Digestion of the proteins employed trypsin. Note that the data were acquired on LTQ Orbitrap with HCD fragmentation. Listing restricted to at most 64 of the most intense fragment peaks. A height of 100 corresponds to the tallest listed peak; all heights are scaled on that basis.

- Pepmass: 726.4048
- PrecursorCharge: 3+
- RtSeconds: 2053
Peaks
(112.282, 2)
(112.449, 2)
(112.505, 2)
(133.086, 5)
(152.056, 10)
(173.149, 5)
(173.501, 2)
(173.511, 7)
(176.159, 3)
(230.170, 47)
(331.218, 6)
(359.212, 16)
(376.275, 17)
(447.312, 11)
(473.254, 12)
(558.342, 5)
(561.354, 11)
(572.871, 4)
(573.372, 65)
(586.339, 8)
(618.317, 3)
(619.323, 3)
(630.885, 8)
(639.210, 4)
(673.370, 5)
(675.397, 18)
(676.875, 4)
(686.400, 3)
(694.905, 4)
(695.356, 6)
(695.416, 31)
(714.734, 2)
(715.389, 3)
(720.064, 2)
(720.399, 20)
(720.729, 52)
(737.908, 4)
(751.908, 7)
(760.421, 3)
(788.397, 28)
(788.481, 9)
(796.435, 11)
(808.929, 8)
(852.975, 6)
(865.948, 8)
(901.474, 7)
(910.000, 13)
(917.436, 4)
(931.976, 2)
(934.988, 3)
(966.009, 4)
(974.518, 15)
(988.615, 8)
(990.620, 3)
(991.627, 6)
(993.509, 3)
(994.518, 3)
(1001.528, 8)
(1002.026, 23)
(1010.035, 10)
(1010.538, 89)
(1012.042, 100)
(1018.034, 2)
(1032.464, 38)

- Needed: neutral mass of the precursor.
  From (m/z − 1.00728) × 3 we get 2176.193 Da.

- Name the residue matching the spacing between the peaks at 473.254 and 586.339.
  A residue mass of 113.084, that of leucine or isoleucine (L/I), matches the observed gap of 113.085.

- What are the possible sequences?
  1. [TMT6plex]-ENLSDEDK[TMT6plex]LNNAK[TMT6plex] (0.99)

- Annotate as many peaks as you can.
  tag ion 230.170 | a1 331.218 | b1 359.212 | y1 376.275 | y2 447.312 | b2 473.254 | a3 558.342 | y3 561.354 | y6^2+ 573.372 | b3 586.339 | y7^2+ 630.885 | b4 673.370 | y4 675.397 | y8-18^2+ 686.400 | precursor-18^3+ 720.399 | precursor-17^3+ 720.729 | b9^2+ 751.908 | b5 788.397 | y5 788.481 | y10^2+ 796.435 | b10^2+ 808.929 | y11^2+ 852.975 | b11^2+ 865.948 | b12^2+ 901.474 | y12^2+ 910.000 | b6 917.436 | b7 1032.464

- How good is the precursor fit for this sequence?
  Calc. m/z 726.4054, error -0.8 ppm.

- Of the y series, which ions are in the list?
  y1, y2, y3, y4, y5, y6, y7, y10, y11 and y12.

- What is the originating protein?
  Plastin-1 (PLS1, Q14651), residues 573 to 585.

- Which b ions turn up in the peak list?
  b1, b2, b3, b4, b5, b6, b7, b9, b10, b11 and b12.